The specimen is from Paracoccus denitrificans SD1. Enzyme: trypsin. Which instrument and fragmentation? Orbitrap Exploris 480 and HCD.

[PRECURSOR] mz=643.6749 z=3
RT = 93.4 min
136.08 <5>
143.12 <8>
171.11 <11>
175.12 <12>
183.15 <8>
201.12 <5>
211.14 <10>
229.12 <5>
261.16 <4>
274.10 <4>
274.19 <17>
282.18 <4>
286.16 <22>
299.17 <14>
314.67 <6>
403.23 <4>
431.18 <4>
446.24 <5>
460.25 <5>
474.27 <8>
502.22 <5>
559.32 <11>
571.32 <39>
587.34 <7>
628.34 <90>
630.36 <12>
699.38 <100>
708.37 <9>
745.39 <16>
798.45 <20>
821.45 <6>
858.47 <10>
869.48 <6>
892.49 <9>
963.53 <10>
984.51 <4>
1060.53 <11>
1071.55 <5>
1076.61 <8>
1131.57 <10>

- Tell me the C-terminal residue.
  Arginine, written R.

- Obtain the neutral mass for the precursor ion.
  A neutral mass of 1928.003 Da follows from (m/z − 1.00728) × 3.

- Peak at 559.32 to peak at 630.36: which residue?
  The separation is 71.04, consistent with alanine (A) at residue mass 71.04.

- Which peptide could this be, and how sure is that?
  VAQFLADLSDAVAGPAEVR
Reliability: 0.99
Close rivals: none found

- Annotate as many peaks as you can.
  a2 = 143.12 | b2 = 171.11 | y1 = 175.12 | internal LS = 201.12 | internal DL = 229.12 | internal FL = 261.16 | internal SDA = 274.10 | y2 = 274.19 | y5++ = 286.16 | b3 = 299.17 | y6++ = 314.67 | y3 = 403.23 | internal DLSD = 431.18 | b4 = 446.24 | internal AQFL = 460.25 | y4 = 474.27 | b5 = 559.32 | y5 = 571.32 | y6 = 628.34 | b6 = 630.36 | y7 = 699.38 | b7 = 745.39 | y8 = 798.45 | b8 = 858.47 | y9 = 869.48 | y10 = 984.51 | b10 = 1060.53 | y11 = 1071.55 | b11 = 1131.57

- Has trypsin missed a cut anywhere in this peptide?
  The peptide contains none.

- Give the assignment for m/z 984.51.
  What appears at m/z 984.51 is y10, namely the last 10 residues (DAVAGPAEVR), charge 1+.

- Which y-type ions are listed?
  y1, y2, y3, y4, y5, y6, y7, y8, y9, y10 and y11.

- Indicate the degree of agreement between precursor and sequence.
  The error is +1.3 ppm, given a calculated m/z of 643.6741.